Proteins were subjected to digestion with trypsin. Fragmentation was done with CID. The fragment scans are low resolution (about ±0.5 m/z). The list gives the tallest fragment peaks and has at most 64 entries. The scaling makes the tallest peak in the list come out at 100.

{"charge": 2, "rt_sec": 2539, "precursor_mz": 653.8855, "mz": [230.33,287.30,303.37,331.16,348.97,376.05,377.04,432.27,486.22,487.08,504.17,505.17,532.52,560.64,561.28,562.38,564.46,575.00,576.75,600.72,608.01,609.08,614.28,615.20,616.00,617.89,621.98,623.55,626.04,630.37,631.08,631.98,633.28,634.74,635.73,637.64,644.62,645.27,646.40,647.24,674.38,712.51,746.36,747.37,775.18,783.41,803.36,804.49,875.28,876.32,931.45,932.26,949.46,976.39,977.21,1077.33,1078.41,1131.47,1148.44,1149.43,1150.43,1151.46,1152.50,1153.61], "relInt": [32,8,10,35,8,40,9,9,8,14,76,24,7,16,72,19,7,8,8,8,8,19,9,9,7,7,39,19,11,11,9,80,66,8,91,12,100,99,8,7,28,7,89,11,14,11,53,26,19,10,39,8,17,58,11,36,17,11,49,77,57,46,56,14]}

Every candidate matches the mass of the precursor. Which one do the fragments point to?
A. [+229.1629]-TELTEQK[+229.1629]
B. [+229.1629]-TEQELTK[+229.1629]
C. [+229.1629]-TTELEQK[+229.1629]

[+229.1629]-TTELEQK[+229.1629] (C).

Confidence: high, 99%
Ions assigned: 331.16 = b1; 376.05 = y1; 377.04 = y1 isotope; 432.27 = b2; 486.22 = y2-18; 504.17 = y2; 505.17 = y2 isotope; 561.28 = b3; 562.38 = b3 isotope; 615.20 = y3-18; 633.28 = y3; 644.62 = precursor-18^2+; 674.38 = b4; 746.36 = y4; 747.37 = y4 isotope; 803.36 = b5; 804.49 = b5 isotope; 875.28 = y5; 876.32 = y5 isotope; 931.45 = b6; 932.26 = b6 isotope; 976.39 = y6; 977.21 = y6 isotope